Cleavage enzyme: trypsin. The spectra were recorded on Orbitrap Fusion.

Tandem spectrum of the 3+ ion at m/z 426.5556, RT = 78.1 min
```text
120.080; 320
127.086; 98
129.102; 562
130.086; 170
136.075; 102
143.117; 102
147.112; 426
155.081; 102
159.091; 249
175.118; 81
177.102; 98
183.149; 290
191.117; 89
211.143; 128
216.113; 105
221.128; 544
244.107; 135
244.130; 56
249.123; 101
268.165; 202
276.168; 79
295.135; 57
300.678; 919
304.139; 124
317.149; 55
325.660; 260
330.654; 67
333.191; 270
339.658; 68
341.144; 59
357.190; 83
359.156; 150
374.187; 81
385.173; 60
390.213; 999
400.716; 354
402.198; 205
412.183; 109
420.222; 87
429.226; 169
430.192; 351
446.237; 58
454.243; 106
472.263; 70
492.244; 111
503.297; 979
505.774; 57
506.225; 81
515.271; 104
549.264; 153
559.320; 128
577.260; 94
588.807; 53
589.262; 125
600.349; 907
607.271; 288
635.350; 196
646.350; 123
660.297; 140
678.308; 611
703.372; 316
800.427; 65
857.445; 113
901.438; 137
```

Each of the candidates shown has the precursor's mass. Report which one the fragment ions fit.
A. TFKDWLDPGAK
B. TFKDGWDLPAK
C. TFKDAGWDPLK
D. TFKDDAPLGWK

Result: D, TFKDDAPLGWK.

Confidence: 0.99
Explained peaks: 147.112 = y1, 333.191 = y2, 390.213 = y3, 503.297 = y4, 600.349 = y5, 300.678 = y5^2+, 901.438 = y8, 515.271 = y9^2+, 588.807 = y10^2+, 249.123 = b2, 492.244 = b4, 607.271 = b5, 304.139 = b5^2+, 678.308 = b6, 339.658 = b6^2+, 129.102 = y1-H2O, 130.086 = y1-NH3, 589.262 = b5-H2O, 295.135 = b5-H2O^2+, 660.297 = b6-H2O, 330.654 = b6-H2O^2+, 221.128 = a2, 183.149 = int(PL-CO), 211.143 = int(PL), 216.113 = int(GW-CO), 244.107 = int(GW), 244.130 = int(KD), 268.165 = int(PLG), 276.168 = int(FK), 357.190 = int(LGW), 359.156 = int(KDD), 430.192 = int(KDDA), 454.243 = int(PLGW), 506.225 = int(FKDD), 120.080 = immonium F, 159.091 = immonium W